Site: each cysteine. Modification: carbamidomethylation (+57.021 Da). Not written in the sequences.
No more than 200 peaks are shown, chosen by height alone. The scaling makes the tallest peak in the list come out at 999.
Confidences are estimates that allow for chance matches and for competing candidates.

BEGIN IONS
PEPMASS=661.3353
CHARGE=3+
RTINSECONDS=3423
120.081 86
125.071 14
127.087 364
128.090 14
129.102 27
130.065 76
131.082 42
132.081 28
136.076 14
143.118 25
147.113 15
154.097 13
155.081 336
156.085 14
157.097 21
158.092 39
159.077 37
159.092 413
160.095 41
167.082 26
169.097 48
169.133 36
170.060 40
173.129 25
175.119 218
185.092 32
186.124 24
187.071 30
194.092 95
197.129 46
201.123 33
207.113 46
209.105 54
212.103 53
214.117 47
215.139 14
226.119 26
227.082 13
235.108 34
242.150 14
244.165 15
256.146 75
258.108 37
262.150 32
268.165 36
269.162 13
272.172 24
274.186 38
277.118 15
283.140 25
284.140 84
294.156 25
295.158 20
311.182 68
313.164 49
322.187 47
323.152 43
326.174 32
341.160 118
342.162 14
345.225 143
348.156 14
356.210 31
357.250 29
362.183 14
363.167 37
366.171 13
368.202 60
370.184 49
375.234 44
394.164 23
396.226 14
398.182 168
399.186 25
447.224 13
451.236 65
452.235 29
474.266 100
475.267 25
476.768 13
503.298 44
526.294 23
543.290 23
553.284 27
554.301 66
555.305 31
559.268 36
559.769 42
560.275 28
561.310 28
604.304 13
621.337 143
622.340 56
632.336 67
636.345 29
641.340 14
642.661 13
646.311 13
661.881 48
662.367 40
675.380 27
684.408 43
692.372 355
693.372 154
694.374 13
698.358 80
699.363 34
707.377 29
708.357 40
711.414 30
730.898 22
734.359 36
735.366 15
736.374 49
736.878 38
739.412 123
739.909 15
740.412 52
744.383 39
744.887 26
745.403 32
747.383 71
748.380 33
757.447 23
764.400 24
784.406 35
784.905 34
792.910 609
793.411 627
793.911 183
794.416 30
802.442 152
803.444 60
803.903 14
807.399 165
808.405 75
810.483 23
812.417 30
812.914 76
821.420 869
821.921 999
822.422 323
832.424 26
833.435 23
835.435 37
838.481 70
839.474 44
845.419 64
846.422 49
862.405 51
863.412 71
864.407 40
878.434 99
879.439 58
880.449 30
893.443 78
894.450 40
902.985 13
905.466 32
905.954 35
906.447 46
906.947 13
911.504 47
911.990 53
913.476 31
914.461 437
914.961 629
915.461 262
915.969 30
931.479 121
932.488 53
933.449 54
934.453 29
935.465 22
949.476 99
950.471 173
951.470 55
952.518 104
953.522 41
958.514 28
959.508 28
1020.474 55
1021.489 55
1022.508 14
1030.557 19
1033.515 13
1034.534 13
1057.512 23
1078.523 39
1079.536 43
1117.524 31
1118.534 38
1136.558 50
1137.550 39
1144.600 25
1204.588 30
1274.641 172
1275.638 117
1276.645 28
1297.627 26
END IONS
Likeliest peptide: GPWGPGRPVEAADAFEAVR (prob. 0.99)
PTMs: none
Chemical formula: C89H132N26O26
Mass error: +1.7 ppm
Backbone bonds with an ion: 15 of 18
Protein match: Phenylalanine--tRNA ligase beta subunit (pheT, P9WFU1)
Protein positions: 642-660
Organism: Mycobacterium tuberculosis
Observed mass: 1980.984 Da
Residues whose order the peaks leave open: G1-P2, G6-R7, P8-V9
Peak identities: y1 = 175.119, y2 = 274.186, y3 = 345.225, y4 = 474.266, y5 = 621.337, y6 = 692.372, y7 = 807.399, y8 = 878.434, y9 = 949.476, y10 = 1078.523, y12 = 1274.641, y14^2+ = 744.383, y15^2+ = 792.910, y16^2+ = 821.420, y17^2+ = 914.461, b2 = 155.081, b3 = 341.160, b4 = 398.182, b7 = 708.357, b10 = 1033.515, y1-NH3 = 158.092, y5-NH3 = 604.304, y16-H2O^2+ = 812.417, y16-NH3^2+ = 812.914, y17-NH3^2+ = 905.954, b3-H2O = 323.152, a2 = 127.087, a3 = 313.164, a4 = 370.184, internal-AD-CO = 159.077, internal-PV-CO = 169.133, internal-AD = 187.071, internal-PV = 197.129, internal-GPG = 212.103, internal-PW-CO = 256.146, internal-AAD = 258.108, internal-FE = 277.118, internal-PW = 284.140, internal-PGR = 311.182, internal-PVE = 326.174, internal-AFE = 348.156, internal-GPGR = 368.202, internal-FEAV = 447.224, internal-PGRPVE = 636.345, immonium F = 120.081, immonium W = 159.092, a2 13C = 128.090, b2 13C = 156.085, immonium W 13C = 160.095, b3 13C = 342.162, b4 13C = 399.186, y4 13C = 475.267, y5 13C = 622.340, y6 13C = 693.372, y6 13C2 = 694.374, y14^2+ 13C = 744.887, y15^2+ 13C = 793.411, y15^2+ 13C2 = 793.911, y15^2+ 13C3 = 794.416, y7 13C = 808.405, y16^2+ 13C = 821.921, y16^2+ 13C2 = 822.422, y8 13C = 879.439, y8 13C2 = 880.449, y17-NH3^2+ 13C = 906.447, y17-NH3^2+ 13C2 = 906.947, y17^2+ 13C = 914.961, y17^2+ 13C2 = 915.461, y17^2+ 13C3 = 915.969, b10 13C = 1034.534, y10 13C = 1079.536, y12 13C = 1275.638, y12 13C2 = 1276.645

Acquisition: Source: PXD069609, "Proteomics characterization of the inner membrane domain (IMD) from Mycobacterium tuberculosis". The sample was prepared from Mycobacterium tuberculosis TBR27. Proteolytic enzyme: trypsin. The instrument used was Q Exactive.